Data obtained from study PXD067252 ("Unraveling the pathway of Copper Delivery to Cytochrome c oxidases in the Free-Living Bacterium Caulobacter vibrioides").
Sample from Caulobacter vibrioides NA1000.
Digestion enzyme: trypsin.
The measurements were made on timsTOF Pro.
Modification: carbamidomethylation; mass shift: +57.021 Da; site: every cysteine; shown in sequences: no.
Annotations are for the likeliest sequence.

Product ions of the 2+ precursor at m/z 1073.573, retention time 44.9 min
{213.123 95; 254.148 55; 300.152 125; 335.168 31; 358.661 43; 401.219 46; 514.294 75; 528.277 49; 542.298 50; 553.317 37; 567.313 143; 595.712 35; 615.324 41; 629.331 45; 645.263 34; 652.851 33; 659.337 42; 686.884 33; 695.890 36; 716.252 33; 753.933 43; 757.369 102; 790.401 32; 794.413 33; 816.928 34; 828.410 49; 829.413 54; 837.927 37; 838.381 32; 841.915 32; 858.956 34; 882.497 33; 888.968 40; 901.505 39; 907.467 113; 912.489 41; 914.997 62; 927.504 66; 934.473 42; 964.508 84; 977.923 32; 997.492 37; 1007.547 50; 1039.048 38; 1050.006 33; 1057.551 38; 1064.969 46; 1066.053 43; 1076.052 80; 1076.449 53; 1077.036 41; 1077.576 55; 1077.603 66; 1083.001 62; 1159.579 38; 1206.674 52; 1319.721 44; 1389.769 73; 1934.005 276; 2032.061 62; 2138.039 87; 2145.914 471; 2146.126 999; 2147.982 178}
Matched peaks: y2 213.12, y3 300.15, y5 514.29, b13-17^2 686.88, y8 757.37, b16^2 816.93, y9 828.41, b17-17^2 858.96, b18-18^2 915.00, b9 964.51, b20-17^2 1007.55, b10 1077.60, b13 1389.77, b19 1934.01, prec 2146.13
Sequence: LLDHLETAAIQLAGGETISPP (prob. 90%)
Share of listed intensity explained: 43%
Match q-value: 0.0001
Protein: MarR-family transcriptional regulator (CCNA_02270, A0A0H3C9E7)
Protein positions: 149-169
Residues whose order the peaks leave open: L1-A9, Q11-L12, G14-E16, T17-I18